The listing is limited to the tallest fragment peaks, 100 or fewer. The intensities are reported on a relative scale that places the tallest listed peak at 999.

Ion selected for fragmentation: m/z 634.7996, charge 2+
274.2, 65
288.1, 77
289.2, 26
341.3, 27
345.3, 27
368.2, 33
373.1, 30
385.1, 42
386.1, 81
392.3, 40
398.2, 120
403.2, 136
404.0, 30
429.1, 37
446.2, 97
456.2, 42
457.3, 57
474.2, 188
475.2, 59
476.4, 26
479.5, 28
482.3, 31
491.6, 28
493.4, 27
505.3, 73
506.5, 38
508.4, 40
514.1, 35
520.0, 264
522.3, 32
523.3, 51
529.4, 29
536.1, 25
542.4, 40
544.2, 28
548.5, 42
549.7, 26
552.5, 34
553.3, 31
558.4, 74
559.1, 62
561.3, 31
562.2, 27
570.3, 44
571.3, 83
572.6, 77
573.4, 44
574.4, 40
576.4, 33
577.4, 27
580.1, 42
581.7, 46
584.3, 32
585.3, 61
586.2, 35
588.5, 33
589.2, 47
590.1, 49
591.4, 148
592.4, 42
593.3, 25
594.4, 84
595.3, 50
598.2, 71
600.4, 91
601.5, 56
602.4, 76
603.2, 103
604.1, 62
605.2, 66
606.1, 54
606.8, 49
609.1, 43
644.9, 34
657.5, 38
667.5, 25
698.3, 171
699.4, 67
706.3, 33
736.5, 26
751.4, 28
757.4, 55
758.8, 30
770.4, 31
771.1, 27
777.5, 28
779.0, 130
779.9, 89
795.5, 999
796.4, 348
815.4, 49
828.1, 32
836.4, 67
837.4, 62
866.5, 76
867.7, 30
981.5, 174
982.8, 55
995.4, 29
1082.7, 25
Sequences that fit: {"WTDAPPPDDVR": "99%"}
Modified residues: none; Formula: C56H81N15O19; Theoretical neutral mass: 1267.5833 Da; Backbone bonds with an ion: 5 of 10; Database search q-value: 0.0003; Observed mass: 1267.585 Da
Annotation: [(274.2, "y(2)"), (385.1, "b(3)-H2O"), (386.1, "b(3)-NH3"), (398.2, "y(7)++"), (403.2, "b(3)"), (446.2, "a(4)"), (456.2, "b(4)-H2O"), (474.2, "b(4)"), (475.2, "b(4) isotope"), (571.3, "b(5)"), (584.3, "y(5)-NH3"), (698.3, "y(6)"), (699.4, "y(6) isotope"), (795.5, "y(7)"), (796.4, "y(7) isotope"), (866.5, "y(8)"), (867.7, "y(8) isotope"), (981.5, "y(9)"), (995.4, "b(9)")]

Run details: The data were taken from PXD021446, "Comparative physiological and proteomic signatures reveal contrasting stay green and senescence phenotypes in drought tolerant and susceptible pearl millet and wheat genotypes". Species in the dataset: Triticum aestivum and [Pennisetum] glaucum subsp. monodii. Comparative physiological and proteomic study of drought stress responses in drought-tolerant and susceptible genotypes of pearl millet (843-22B, ICTP8203) and wheat (White Fife, TRI 5630). Roots, leaves and seeds were collected from well-watered control and drought-stressed plants with four biological replicates per condition to define stay-green and senescence proteome signatures. SDS/phenol protein extraction, SDS-PAGE pre-fractionation, in-gel trypsin digestion; 1 µg peptides on EASY-Spray C18 50 cm column, 90 min gradient, nESI-MS/MS on LTQ Orbitrap Elite, top-20 CID data-dependent acquisition; NSAF label-free quantification. The sample: extract: total protein, SDS-PAGE pre-fractionated, in-gel tryptic digest. The proteins were cleaved with trypsin. The instrument in this experiment was LTQ Orbitrap Elite; ions were fragmented by CID. Expect fragment mass errors of up to 0.5 m/z.